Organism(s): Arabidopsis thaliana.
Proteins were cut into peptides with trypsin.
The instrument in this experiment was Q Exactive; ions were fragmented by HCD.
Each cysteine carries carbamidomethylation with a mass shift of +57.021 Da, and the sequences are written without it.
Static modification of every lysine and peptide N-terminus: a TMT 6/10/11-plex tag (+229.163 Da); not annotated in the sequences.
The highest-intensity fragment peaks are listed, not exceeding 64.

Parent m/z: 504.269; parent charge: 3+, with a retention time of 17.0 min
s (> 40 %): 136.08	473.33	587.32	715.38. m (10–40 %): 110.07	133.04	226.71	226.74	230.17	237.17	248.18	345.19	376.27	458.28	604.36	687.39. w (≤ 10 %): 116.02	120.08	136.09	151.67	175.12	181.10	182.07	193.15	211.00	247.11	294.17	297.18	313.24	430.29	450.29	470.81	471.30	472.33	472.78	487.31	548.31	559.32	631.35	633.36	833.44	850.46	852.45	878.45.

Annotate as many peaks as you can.
133.04 -> imm C(cam); 136.08 -> imm Y; 230.17 -> tag ion; 237.17 -> y(2)²⁺; 345.19 -> b(1); 376.27 -> y(1); 430.29 -> a(2); 458.28 -> b(2); 473.33 -> y(2); 559.32 -> a(3); 587.32 -> b(3); 633.36 -> y(3); 687.39 -> a(4); 715.38 -> b(4); 850.46 -> a(5); 878.45 -> b(5)

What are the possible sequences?
DLEQYCPK
Estimated confidence: 99%

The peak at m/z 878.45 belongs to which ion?
m/z 878.45 is labelled b(5), which refers to the first 5 residues (DLEQY), charge 1+.

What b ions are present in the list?
b1, b2, b3, b4 and b5.

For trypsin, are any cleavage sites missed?
None were missed.

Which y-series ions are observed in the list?
y1, y2 and y3.